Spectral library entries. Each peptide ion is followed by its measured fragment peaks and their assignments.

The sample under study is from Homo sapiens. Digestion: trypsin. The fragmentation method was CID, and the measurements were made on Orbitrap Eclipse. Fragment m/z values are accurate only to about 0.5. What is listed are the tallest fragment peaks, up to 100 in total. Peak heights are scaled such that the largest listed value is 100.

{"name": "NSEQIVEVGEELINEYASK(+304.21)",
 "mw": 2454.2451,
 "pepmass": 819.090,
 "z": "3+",
 "mass_to_charge": [779.03, 893.10, 538.34, 959.69, 899.45, 609.35, 671.34, 942.56, 451.30, 801.37, 638.29, 924.12, 1003.20, 719.39, 772.50, 800.36, 882.42, 900.41, 572.26, 745.43, 783.34, 687.91, 1440.76, 491.18, 673.76, 768.77, 883.64, 770.42, 842.54, 637.34, 686.12, 802.41, 999.10, 1015.56, 884.48, 903.37, 752.38, 950.74, 769.74, 807.15, 901.44, 910.08, 564.62, 1063.18, 1019.48, 755.34, 452.29, 645.14, 654.43, 796.57, 621.48, 933.68, 785.38, 1327.57, 773.57, 784.41, 1214.53, 508.34, 696.68, 539.33, 791.34, 490.26, 732.39, 754.57, 721.09, 760.68, 798.73, 610.37, 1106.59, 761.50, 537.40, 672.33, 1247.71, 713.06, 620.32, 679.43, 1016.60, 941.04, 902.40, 956.42, 656.30, 782.50, 357.13, 980.53, 775.30, 915.62, 1441.71, 994.47, 1085.48, 780.10, 653.37, 808.08, 794.36, 925.17, 894.10, 1176.56, 715.69, 758.44, 881.41, 789.57],
 "rel": [100, 74, 61, 52, 52, 42, 42, 38, 35, 26, 24, 24, 24, 21, 19, 18, 15, 15, 13, 11, 11, 11, 11, 11, 11, 11, 10, 10, 10, 10, 10, 10, 9, 9, 9, 9, 8, 8, 8, 8, 8, 8, 8, 8, 8, 8, 8, 7, 7, 7, 7, 7, 7, 7, 7, 7, 7, 7, 7, 7, 6, 6, 6, 6, 6, 6, 6, 6, 6, 6, 6, 6, 6, 6, 6, 5, 5, 5, 5, 5, 5, 5, 5, 5, 5, 5, 5, 5, 5, 5, 5, 5, 5, 5, 5, 5, 5, 5, 5, 5],
 "ann": ["y11++", "y13++", "y2+", "b17++", "b8+", "y3+", "b6+", "y14++", "y1+", "", "", "b16++", "b18++", "", "y4+", "b7+", "b8-NH3+", "b8+ isotope", "b5+", "", "b7-NH3+", "", "b13+", "", "", "", "", "", "b15++", "", "y9++", "", "y15++", "y6+", "", "", "", "", "", "", "", "", "", "y16++", "", "", "y1+ isotope", "", "", "", "", "", "", "b12+", "y4+ isotope", "b7-NH3+ isotope", "b11+", "", "", "y2+ isotope", "", "", "", "", "", "", "", "y3+ isotope", "", "", "", "b6+ isotope", "", "", "", "", "y6+ isotope", "", "", "b9+", "", "", "", "", "", "", "b13+ isotope", "", "b10+", "", "b6-H2O+", "", "", "", "", "", "", "", "b8-H2O+", ""]}
Confidence: near certain

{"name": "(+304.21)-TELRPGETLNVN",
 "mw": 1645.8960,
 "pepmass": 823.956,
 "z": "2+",
 "mass_to_charge": [815.51, 757.97, 708.48, 806.49, 802.18, 791.09, 792.07, 1486.70, 744.04, 766.79, 1112.56, 1485.74, 535.29, 793.24, 1468.70, 1490.76, 804.48, 1469.67, 807.51, 767.43, 1491.79, 814.78, 803.17, 1487.67, 1095.57, 1492.72, 1489.73, 651.45, 787.41, 805.44, 770.20, 451.28, 759.23, 1473.70, 544.40, 1488.60, 796.40, 1087.52, 788.50, 594.81, 709.54, 710.36, 779.59, 780.54, 1113.63, 1346.80, 648.44, 1474.71, 693.38, 783.13, 694.39, 749.22, 1157.25, 843.42, 738.57, 760.31, 816.57, 1470.73, 1416.82, 750.29, 1342.69, 1414.72, 711.34, 777.66, 795.54, 1114.59, 566.33, 1148.44, 1472.77, 1301.71, 761.63, 1415.73, 739.50, 771.11, 1156.32, 752.45, 406.27, 785.37, 794.09, 1241.55, 778.54, 1475.69, 692.42, 784.50, 1245.55, 746.23, 800.47, 601.79, 765.33, 534.16, 776.63, 675.05, 637.28, 724.54, 762.44, 744.95, 735.20, 1418.55, 1471.69, 577.19],
 "rel": [100, 87, 65, 47, 26, 26, 23, 23, 22, 21, 20, 18, 18, 15, 13, 12, 12, 12, 11, 11, 11, 10, 10, 10, 10, 10, 9, 9, 8, 8, 8, 8, 8, 7, 7, 7, 7, 6, 6, 6, 6, 6, 6, 6, 6, 5, 5, 5, 5, 4, 4, 4, 4, 4, 4, 4, 4, 4, 4, 4, 4, 4, 4, 4, 4, 3, 3, 3, 3, 3, 3, 3, 3, 3, 3, 3, 3, 3, 3, 3, 3, 3, 3, 3, 3, 3, 3, 3, 3, 3, 3, 3, 3, 3, 2, 2, 2, 2, 2, 2],
 "ann": ["", "b11++", "b10++", "", "", "", "", "", "", "", "y10+", "", "b2+", "", "", "", "b4+", "", "", "", "", "precursor-H2O++", "", "", "y10-NH3+", "", "", "b9++", "b4-NH3+", "", "", "", "", "", "", "", "", "b7+", "", "", "", "", "", "", "y10+ isotope", "", "b3+", "", "", "", "", "", "", "y8+", "", "", "", "", "", "", "", "", "", "", "", "", "", "", "", "b9+", "", "", "", "", "", "", "b1+", "", "", "y11+", "", "", "", "", "", "y7+", "", "", "", "", "a4+", "", "", "", "", "", "", "", "", ""]}
Confidence: near certain

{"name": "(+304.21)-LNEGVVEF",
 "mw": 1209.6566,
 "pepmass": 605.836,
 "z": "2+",
 "mass_to_charge": [523.34, 458.83, 916.58, 817.50, 409.31, 451.29, 277.09, 917.56, 588.22, 295.15, 504.48, 596.62, 818.48, 394.21, 519.53, 229.17, 587.40, 493.23, 492.36, 590.43, 577.30, 491.22, 1045.63, 562.14, 578.29, 524.43, 591.39, 514.39, 231.14, 440.34, 570.44, 547.57, 679.38, 376.16, 592.41, 459.87, 532.31, 597.31, 718.36, 540.54, 589.17, 548.39, 816.60, 395.19, 582.99, 782.44, 515.52, 563.08, 620.21, 569.51, 915.79, 535.49, 518.48, 452.28, 584.02, 574.41, 505.37, 593.48, 418.27, 556.42, 682.62, 559.46, 661.42, 508.34, 509.38, 531.42, 442.50, 555.50, 594.44, 651.53, 579.26, 564.36, 499.35, 621.22, 560.36, 550.29, 428.31, 449.64, 585.74, 760.37, 565.40, 568.49, 429.24, 490.06, 750.35, 580.35, 552.20, 719.31, 582.26, 456.58, 561.11, 576.14, 533.39, 717.17, 201.14, 495.34, 434.44, 756.45, 572.29, 793.48],
 "rel": [100, 46, 42, 36, 11, 10, 10, 10, 9, 9, 9, 9, 9, 9, 7, 6, 5, 4, 4, 4, 4, 3, 3, 3, 3, 3, 3, 3, 3, 3, 3, 2, 2, 2, 2, 2, 2, 2, 2, 2, 2, 2, 2, 2, 2, 2, 2, 2, 2, 2, 2, 2, 2, 2, 2, 2, 2, 2, 2, 1, 1, 1, 1, 1, 1, 1, 1, 1, 1, 1, 1, 1, 1, 1, 1, 1, 1, 1, 1, 1, 1, 1, 1, 1, 1, 1, 1, 1, 1, 1, 1, 1, 1, 1, 1, 1, 1, 1, 1, 1],
 "ann": ["", "", "b6+", "b5+", "", "", "y2-H2O+", "b6+ isotope", "", "y2+", "a2+", "precursor-H2O++", "b5+ isotope", "y3+", "", "", "", "y4+", "", "", "", "", "b7+", "", "", "", "", "b2-H2O+", "", "", "", "", "y6+", "y3-H2O+", "", "", "", "", "b4+", "", "", "", "", "y3+ isotope", "", "", "", "", "", "", "", "", "", "", "", "", "", "", "", "", "", "", "", "", "", "", "", "", "", "", "", "", "", "", "", "", "", "", "", "", "", "", "", "", "", "", "", "b4+ isotope", "", "", "", "", "", "", "", "", "", "", "", ""]}
Confidence: near certain

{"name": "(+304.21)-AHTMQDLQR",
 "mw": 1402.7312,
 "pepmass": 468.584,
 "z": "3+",
 "mass_to_charge": [462.72, 659.30, 307.69, 456.86, 513.27, 494.65, 416.20, 485.58, 298.75, 531.25, 790.36, 615.49, 437.24, 660.30, 257.09, 446.36, 364.18, 376.22, 624.03, 373.08, 624.87, 284.78, 285.72, 454.00, 495.27, 459.56, 350.33, 359.29, 486.26, 891.39, 791.37, 622.10, 622.92, 428.21, 606.47, 614.41, 613.39, 551.36, 417.24, 514.43, 532.28, 243.12, 642.27, 321.22, 175.23, 448.50, 364.91, 351.22, 616.44, 892.39, 395.78, 451.23, 641.29, 745.31, 381.63, 293.62, 447.28, 423.36, 373.75, 428.85, 559.86, 205.04, 542.38, 780.31, 303.16],
 "rel": [100, 26, 21, 13, 12, 12, 12, 10, 10, 9, 9, 8, 8, 7, 7, 6, 6, 6, 6, 5, 5, 4, 4, 4, 4, 4, 3, 3, 3, 3, 3, 3, 3, 3, 3, 3, 3, 2, 2, 2, 2, 2, 2, 2, 2, 2, 2, 2, 2, 2, 1, 1, 1, 1, 1, 1, 1, 1, 1, 1, 1, 1, 1, 1, 1],
 "ann": ["precursor-H2O+++", "y5+", "b3++", "", "b2+", "b6++", "y3+", "b6-H2O++", "b3-H2O++", "y4+", "y6+", "b8++", "", "y5+ isotope", "", "y7++", "b4-H2O++", "b1+", "", "b4++", "", "", "", "", "", "", "", "", "", "y7+", "y6+ isotope", "", "", "", "", "b3+", "", "b7++", "y3+ isotope", "b2+ isotope", "y4+ isotope", "", "", "", "", "", "", "", "", "y7+ isotope", "", "", "", "", "", "", "", "", "", "", "", "", "", "", ""]}
Confidence: near certain